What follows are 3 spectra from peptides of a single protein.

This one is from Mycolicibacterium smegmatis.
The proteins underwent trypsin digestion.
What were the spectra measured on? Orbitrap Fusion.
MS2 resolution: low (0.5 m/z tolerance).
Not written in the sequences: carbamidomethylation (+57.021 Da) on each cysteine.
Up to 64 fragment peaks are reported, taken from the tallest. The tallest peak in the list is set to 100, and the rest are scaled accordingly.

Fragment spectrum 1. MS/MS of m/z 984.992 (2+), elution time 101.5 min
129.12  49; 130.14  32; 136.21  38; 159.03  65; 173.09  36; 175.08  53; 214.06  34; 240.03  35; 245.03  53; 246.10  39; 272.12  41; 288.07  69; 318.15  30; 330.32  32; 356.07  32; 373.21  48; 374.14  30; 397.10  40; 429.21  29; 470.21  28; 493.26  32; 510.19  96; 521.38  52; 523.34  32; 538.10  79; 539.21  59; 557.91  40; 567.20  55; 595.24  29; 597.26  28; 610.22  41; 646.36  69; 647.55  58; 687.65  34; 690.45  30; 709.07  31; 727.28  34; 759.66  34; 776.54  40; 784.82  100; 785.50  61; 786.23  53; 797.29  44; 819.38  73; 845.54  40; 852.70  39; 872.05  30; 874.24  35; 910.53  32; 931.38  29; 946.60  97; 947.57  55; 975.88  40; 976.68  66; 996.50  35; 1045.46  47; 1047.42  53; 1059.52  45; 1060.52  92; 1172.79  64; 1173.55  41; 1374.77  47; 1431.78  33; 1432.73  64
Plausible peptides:
1. DDGLHGSDLIQTAWTLAR, probability 99%
Peak annotations:
175.08 y1
646.36 y5
946.60 y8
1059.52 y9
1172.79 y10
1374.77 y12
1431.78 y13
784.82 y14++
288.07 b3
538.10 b5
595.24 b6
797.29 b8
910.53 b9
975.88 p-H2O++
159.03 imm W
947.57 y8 iso1

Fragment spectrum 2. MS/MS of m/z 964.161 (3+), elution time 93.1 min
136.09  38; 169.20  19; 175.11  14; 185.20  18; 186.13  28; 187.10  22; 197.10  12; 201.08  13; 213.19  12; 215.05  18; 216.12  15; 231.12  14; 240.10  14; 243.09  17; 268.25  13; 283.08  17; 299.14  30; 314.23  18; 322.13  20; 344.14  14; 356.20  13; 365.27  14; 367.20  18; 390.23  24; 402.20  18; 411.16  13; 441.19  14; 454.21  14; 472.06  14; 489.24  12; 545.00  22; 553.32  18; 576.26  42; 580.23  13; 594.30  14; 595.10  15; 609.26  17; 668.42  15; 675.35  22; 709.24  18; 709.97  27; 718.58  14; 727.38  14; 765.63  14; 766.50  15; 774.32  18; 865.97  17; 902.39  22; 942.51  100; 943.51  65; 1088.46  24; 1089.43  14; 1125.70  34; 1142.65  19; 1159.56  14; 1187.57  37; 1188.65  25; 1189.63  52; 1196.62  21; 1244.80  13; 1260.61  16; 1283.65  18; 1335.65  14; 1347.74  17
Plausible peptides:
1. VTAERETDEGVFTLEASLPAVVSVNEK, probability 99%
Peak annotations:
390.23 y3
489.24 y4
576.26 y5
675.35 y6
774.32 y7
942.51 y9
1142.65 y11
201.08 b2
902.39 b8
1088.46 b10
545.00 b10++
1187.57 b11
594.30 b11++
718.58 b13++
1125.70 y11-NH3
1196.62 y12-NH3
865.97 b16-H2O++
1159.56 a11
943.51 y9 iso1
1089.43 b10 iso1
1188.65 b11 iso1

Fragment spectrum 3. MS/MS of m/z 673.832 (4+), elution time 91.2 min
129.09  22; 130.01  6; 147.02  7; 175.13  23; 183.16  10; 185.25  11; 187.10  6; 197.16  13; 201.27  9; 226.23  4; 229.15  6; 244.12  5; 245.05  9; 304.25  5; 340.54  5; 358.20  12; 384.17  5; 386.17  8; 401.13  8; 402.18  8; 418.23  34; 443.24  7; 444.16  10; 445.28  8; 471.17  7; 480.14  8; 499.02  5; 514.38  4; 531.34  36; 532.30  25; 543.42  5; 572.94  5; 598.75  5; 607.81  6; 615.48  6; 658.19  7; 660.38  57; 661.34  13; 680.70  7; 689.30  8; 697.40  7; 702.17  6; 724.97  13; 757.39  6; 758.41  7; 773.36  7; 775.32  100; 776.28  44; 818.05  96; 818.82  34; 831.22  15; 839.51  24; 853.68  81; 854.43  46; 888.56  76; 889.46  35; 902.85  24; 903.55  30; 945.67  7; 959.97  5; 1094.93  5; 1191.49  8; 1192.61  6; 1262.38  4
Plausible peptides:
1. KLSDGDFTLDREAADAVLDEINER, probability 99%
Peak annotations:
175.13 y1
304.25 y2
418.23 y3
531.34 y4
660.38 y5
775.32 y6
888.56 y7
444.16 b4
689.30 b12++
724.97 b13++
853.68 b16++
902.85 b17++
401.13 y3-NH3
514.38 y4-NH3
757.39 y6-H2O
818.05 b15++ or y22+++
661.34 y5 iso1
776.28 y6 iso1
889.46 y7 iso1

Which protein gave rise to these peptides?
Electron transfer flavoprotein subunit beta (etfB, I7G6A9).

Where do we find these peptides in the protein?
KLSDGDFTLDREAADAVLDEINER (19-42), DDGLHGSDLIQTAWTLAR (90-107), VTAERETDEGVFTLEASLPAVVSVNEK (158-184).

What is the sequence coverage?
69 of 263 residues, which is 26%.